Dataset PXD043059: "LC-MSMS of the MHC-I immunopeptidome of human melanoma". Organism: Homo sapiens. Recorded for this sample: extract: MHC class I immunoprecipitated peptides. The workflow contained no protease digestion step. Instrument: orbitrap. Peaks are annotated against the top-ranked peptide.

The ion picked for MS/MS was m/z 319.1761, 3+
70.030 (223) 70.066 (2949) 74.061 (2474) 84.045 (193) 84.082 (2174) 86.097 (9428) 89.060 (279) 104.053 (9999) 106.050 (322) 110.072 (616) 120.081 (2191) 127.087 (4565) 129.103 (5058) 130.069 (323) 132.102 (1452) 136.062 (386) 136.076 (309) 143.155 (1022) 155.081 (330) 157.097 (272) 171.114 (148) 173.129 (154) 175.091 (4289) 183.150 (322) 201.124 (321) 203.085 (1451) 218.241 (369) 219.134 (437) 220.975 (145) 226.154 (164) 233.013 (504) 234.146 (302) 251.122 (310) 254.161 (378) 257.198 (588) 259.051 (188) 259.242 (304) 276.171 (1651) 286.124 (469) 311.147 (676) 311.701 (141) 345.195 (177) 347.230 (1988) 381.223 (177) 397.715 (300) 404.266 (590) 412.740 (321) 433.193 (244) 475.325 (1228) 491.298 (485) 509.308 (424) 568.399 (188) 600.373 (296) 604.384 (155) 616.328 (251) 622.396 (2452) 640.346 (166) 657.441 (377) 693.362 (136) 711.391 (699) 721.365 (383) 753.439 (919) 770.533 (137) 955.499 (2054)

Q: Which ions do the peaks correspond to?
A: 132.102: y1+ +L, 219.134: y2+ +S, 347.230: y3+ +K, 475.325: y4+ +K, 622.396: y5+ +F, 311.701: y5++, 753.439: y6+ +M, 412.740: y7++ +A, 203.085: b2+ +MA, 201.124: y2-H2O+, 604.384: y5-H2O+, 175.091: a2+, 257.198: int. KK, 276.171: int. FK, 404.266: int. FKK, 491.298: int. FKKS, 84.082: immonium K-NH3, 86.097: immonium L/I, 104.053: immonium M, 120.081: immonium F

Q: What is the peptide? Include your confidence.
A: MAMFKKSL
Confidence in the match: secure

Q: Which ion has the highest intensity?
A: At m/z 104.053 the ion is immonium M, which denotes the immonium ion of methionine.